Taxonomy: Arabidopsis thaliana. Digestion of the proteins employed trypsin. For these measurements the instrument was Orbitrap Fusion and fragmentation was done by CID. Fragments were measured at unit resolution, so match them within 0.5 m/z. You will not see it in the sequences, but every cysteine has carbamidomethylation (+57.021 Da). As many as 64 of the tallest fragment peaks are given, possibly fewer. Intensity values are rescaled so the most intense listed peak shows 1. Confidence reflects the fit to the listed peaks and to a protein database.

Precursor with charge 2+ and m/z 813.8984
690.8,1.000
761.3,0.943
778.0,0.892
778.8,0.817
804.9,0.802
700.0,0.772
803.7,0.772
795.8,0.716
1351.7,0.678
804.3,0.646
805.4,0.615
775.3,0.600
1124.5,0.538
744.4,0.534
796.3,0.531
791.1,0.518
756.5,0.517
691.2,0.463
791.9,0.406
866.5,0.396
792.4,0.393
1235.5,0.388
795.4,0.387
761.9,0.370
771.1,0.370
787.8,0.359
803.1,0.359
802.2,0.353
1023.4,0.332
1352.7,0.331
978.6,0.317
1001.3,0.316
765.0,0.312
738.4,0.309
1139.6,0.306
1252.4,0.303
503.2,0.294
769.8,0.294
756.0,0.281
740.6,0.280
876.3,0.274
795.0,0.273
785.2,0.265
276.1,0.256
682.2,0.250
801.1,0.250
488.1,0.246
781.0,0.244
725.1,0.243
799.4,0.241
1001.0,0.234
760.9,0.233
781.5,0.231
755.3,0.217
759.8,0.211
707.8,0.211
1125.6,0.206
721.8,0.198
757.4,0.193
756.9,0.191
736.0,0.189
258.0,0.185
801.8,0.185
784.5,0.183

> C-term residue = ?
It is lysine (K).

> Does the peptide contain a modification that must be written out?
No, there is none to report.

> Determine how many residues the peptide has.
It has 13 residues.

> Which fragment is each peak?
276.1 (y2 +EK), 488.1 (y4 +PD), 761.3 (y6 +CL), 876.3 (y7 +D), 1023.4 (y8 +F), 1124.5 (y9 +T), 1252.4 (y10 +Q), 690.8 (y11 2+ +K), 503.2 (b4), 866.5 (b7 +TFD), 1139.6 (b9 +CL), 1351.7 (b11 +PD), 755.3 (y12-H2O 2+), 804.9 (p-H2O 2+), 1125.6 (y9 isotope), 1352.7 (b11 isotope)

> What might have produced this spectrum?
VFKQTFDCLPDEK - secure

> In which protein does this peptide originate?
GEM-like protein 1 (FIP1, Q9SE96), residues 139 to 151; it is shared, with other genes numbering 1.

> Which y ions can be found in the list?
y2, y4, y6, y7, y8, y9, y10 and y11.

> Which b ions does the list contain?
b4, b7, b9 and b11.

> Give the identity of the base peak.
m/z 690.8, ion y11 2+, the last 11 residues (KQTFDCLPDEK), charge 2+.